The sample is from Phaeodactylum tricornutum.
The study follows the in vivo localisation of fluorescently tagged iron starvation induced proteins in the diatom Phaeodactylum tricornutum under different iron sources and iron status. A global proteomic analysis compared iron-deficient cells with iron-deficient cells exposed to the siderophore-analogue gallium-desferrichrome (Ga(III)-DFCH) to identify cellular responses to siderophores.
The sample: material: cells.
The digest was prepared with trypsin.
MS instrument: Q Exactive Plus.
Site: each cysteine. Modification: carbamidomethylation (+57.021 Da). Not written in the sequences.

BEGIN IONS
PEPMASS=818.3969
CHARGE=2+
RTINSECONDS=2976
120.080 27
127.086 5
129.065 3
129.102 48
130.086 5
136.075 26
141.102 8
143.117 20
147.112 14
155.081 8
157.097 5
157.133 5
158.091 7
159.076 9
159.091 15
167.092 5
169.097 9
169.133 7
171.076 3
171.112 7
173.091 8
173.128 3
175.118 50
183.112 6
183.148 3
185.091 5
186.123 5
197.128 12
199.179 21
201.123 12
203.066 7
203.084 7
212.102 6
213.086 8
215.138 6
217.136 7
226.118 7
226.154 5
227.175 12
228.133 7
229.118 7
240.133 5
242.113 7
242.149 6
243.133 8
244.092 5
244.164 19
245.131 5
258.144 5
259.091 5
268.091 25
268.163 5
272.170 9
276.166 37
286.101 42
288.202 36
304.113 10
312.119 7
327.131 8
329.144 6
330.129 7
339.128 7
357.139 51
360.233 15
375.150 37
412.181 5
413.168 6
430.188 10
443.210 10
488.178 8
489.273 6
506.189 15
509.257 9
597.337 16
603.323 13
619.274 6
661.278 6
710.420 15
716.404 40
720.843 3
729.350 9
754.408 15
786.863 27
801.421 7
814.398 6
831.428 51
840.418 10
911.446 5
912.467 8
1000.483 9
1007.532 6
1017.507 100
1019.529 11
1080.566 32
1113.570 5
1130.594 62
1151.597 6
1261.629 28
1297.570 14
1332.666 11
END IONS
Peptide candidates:
  DSTAMLWDLNEGKR (prob. 0.99)
PTMs: none; Molecular formula: C69H110N20O24S; Monoisotopic mass: 1634.7723 Da; Intensity explained: 48%; Cleavages seen: 11 of 13; Protein match: Uncharacterized protein (PHATRDRAFT_28694, B7G365); Protein positions: 220-233; Taxon: Phaeodactylum tricornutum; Stretches of unproven order: D1-S2, G12-K13
Fragment assignments: [(155.081, "int TA-H2O"), (158.091, "y1-NH3"), (159.091, "imm W"), (173.091, "int TA"), (175.118, "y1"), (186.123, "int GK"), (201.123, "int DL-CO"), (203.066, "b2"), (203.084, "int AM"), (217.136, "int ML-CO"), (228.133, "int LN"), (229.118, "int DL"), (244.092, "int NE"), (245.131, "int ML"), (286.101, "b3-H2O"), (304.113, "b3"), (357.139, "b4-H2O"), (360.233, "y3"), (375.150, "b4"), (488.178, "b5-H2O"), (489.273, "y4"), (506.189, "b5"), (509.257, "y8++"), (603.323, "y5"), (619.274, "b6"), (716.404, "y6"), (814.398, "y7-NH3"), (831.428, "y7"), (1000.483, "y8-NH3"), (1017.507, "y8"), (1113.570, "y9-NH3"), (1130.594, "y9"), (1261.629, "y10"), (1332.666, "y11")]